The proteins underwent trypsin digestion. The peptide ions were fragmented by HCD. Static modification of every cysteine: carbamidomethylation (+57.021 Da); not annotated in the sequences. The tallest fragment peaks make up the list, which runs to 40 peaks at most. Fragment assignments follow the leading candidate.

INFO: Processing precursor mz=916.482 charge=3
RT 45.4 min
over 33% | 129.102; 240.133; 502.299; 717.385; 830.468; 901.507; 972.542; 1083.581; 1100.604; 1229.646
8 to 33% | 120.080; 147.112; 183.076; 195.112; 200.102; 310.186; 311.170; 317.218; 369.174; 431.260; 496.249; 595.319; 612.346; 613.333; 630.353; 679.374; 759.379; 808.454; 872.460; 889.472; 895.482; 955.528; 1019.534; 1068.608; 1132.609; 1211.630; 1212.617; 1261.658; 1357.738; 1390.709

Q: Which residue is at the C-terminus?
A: K, that is, lysine.

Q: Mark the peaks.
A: 147.112: y1 +K, 317.218: y3 +GI, 431.260: y4 +N, 502.299: y5 +A, 630.353: y6 +Q, 717.385: y7 +S, 830.468: y8 +L, 901.507: y9 +A, 972.542: y10 +A, 1100.604: y11 +Q, 1229.646: y12 +E, 1357.738: y13 +K, 679.374: y13++, 612.346: b6, 759.379: b7 +M(ox), 872.460: b8 +L, 1019.534: b9 +F, 1132.609: b10 +L, 1261.658: b11 +E, 1390.709: b12 +E, 129.102: y1-H2O, 613.333: y6-NH3, 955.528: y10-NH3, 1083.581: y11-NH3, 1211.630: y12-H2O, 1212.617: y12-NH3, 310.186: b3-H2O, 311.170: b3-NH3, 496.249: b5-NH3, 595.319: b6-NH3, 200.102: internal AQ, 120.080: Imm-F

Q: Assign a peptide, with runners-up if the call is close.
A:
#1 KAQANVM(ox)LFLEEKEQAALSQANGIK (99%)

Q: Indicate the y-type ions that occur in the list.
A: y1, y3, y4, y5, y6, y7, y8, y9, y10, y11, y12 and y13.